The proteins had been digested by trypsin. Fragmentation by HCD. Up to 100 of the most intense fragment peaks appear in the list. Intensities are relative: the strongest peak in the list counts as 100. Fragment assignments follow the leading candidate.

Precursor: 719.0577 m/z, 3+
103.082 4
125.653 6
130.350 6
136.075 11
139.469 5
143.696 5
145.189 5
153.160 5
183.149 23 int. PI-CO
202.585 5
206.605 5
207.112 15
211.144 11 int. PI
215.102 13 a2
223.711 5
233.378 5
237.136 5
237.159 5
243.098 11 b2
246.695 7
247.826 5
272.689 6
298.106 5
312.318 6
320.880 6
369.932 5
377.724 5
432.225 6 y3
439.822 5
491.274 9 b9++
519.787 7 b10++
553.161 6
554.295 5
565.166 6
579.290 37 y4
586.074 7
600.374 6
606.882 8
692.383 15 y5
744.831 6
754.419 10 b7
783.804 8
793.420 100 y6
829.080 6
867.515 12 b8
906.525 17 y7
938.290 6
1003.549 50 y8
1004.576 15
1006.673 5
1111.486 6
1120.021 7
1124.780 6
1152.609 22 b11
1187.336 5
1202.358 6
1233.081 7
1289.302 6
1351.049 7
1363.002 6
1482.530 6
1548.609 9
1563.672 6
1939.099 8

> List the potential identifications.
1) (ac)-AENGKLVINGNPITIFQER (near certain)

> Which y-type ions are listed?
y3, y4, y5, y6, y7 and y8.

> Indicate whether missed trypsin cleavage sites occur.
missed=1; after K5.